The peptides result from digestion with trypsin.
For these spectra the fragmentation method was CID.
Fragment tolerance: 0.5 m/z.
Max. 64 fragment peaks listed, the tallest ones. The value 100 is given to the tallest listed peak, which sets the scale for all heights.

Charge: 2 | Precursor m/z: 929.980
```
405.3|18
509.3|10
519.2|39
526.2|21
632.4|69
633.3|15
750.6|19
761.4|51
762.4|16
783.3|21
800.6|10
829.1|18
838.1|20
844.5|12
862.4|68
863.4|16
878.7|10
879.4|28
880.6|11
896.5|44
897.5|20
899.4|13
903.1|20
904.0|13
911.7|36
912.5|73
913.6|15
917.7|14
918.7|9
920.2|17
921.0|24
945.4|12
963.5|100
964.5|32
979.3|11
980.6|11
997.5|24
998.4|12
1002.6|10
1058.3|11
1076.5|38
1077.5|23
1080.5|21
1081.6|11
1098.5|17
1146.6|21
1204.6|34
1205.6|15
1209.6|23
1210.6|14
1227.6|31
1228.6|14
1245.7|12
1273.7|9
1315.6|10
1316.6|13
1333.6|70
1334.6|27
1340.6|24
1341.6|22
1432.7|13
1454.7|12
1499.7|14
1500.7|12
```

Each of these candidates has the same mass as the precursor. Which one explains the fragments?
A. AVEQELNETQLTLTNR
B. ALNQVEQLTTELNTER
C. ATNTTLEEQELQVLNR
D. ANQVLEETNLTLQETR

Pick B, ALNQVEQLTTELNTER. Tally of matched b and y ions: 2 for A, 19 for B, 0 for C and 5 for D.

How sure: 99%
Identified fragments:
y8: 963.5
y11: 1333.6
y5: 632.4
y7: 862.4
y6: 761.4
b8: 896.5
y4: 519.2
y9: 1076.5
y10: 1204.6
y8 isotope: 964.5
b11: 1227.6
b8-NH3: 879.4
y11 isotope: 1334.6
b12: 1340.6
b9: 997.5
precursor-H2O 2+: 921.0
y9 isotope: 1077.5
b11-H2O: 1209.6
b12 isotope: 1341.6
b10-H2O: 1080.5
b5: 526.2
b7: 783.3
y14 2+: 838.1
b8 isotope: 897.5
y3: 405.3
b10: 1098.5
y7 isotope: 863.4
y6 isotope: 762.4
y5 isotope: 633.3
y10 isotope: 1205.6
b11 isotope: 1228.6
y12: 1432.7
y11-NH3: 1316.6
b13: 1454.7
b9 isotope: 998.4
y8-H2O: 945.4
b8-NH3 isotope: 880.6
y11-H2O: 1315.6
b5-NH3: 509.3